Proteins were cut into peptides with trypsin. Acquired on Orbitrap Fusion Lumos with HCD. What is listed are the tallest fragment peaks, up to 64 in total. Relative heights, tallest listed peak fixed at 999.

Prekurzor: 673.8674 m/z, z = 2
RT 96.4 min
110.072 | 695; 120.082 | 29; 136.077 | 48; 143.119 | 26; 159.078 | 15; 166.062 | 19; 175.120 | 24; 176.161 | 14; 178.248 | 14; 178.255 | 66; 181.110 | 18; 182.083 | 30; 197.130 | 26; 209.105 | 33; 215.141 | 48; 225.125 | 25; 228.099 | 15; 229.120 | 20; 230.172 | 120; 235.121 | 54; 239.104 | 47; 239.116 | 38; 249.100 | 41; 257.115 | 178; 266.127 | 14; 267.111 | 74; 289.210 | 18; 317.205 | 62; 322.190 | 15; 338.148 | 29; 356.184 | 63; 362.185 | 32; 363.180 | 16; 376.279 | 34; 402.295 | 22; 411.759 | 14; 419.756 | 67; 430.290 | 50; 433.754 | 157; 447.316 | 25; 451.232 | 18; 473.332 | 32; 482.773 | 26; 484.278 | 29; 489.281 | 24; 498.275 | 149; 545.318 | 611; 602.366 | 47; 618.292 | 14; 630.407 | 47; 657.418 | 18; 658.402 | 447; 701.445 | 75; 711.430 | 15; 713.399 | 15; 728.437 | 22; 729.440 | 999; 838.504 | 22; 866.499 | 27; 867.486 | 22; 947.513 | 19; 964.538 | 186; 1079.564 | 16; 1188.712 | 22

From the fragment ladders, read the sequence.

The uncharged mass of the precursor at m/z 673.8674 (2+) is 1345.720 Da.

Stepping through the y ions from the C-terminus, beginning from water plus a proton (19.018):
y1 182.083: +163.065 = Y
y2 239.104: +57.021 = G
y 618.292: +379.188 = an unassigned stretch
Interval from the last y ion to the full peptide (MH+): 728.44 = an unassigned stretch

b ions: N-terminus first, starting mass one proton (1.007):
b1 317.205: +316.198 = S with the terminal +229.16
b2 430.290: +113.085 = L/I
b3 545.318: +115.028 = D
b4 658.402: +113.084 = L/I
b5 729.440: +71.038 = A
b6 866.499: +137.059 = H

The complement of y 239.104 lies 242.13 from b 866.499: perhaps E + L/I (order unknown)

Partial sequence: [TMT6plex]-SLDLAH[242.13 Da]GY. Each L may be isoleucine.

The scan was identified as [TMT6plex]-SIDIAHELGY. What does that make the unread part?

EL weighs 242.127, for the gap of 242.13.
Its calculated mass is 1345.708 Da, and the precursor gives 1345.720.

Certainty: near certain, 99%
What each peak is: 182.083 = y1, 239.104 = y2, 618.292 = y5, 317.205 = b1, 430.290 = b2, 545.318 = b3, 658.402 = b4, 729.440 = b5, 866.499 = b6, 433.754 = b6^2+, 498.275 = b7^2+, 711.430 = b5-H2O, 289.210 = a1, 402.295 = a2, 630.407 = a4, 701.445 = a5, 838.504 = a6, 181.110 = int AH-CO, 209.105 = int AH, 229.120 = int ID, 239.116 = int HE-CO, 249.100 = int HE-H2O, 267.111 = int HE, 322.190 = int IAH, 338.148 = int AHE, 451.232 = int IAHE, 110.072 = immonium H, 136.077 = immonium Y, 230.172 = intact tag